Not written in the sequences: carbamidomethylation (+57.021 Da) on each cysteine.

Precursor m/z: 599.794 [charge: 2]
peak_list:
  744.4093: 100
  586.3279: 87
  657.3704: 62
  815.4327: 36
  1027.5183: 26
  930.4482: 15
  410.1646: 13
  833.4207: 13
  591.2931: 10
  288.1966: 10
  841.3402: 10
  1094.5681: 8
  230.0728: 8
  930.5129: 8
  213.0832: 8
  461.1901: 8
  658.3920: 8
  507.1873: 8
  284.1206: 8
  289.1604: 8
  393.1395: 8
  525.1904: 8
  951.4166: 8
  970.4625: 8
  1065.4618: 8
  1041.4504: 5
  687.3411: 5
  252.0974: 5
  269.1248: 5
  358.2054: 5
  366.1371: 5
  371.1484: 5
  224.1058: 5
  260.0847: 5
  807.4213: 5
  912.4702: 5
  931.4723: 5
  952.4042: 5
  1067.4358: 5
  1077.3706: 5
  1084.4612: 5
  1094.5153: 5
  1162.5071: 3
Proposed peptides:
#1 NGPDASAPSLGGR 99%
Molecular formula: C48H79N17O19
Calculated monoisotopic mass: 1197.5738 Da
Explained intensity: 63%
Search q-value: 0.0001
Neutral mass: 1197.573 Da
Stretches of unproven order: N1-G2, P8-L10, G11-R13
Annotation:
* 252.0974 = b3-NH3
* 269.1248 = b3
* 289.1604 = y3
* 366.1371 = b4-H2O
* 525.1904 = b6-NH3
* 586.3279 = y6
* 657.3704 = y7
* 744.4093 = y8
* 815.4327 = y9
* 912.4702 = y10-H2O
* 930.4482 = y10
* 1027.5183 = y11

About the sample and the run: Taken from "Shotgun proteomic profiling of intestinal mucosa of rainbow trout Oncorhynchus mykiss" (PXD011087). Organism: Oncorhynchus mykiss. Digestion protease: trypsin. The data come from TripleTOF 5600.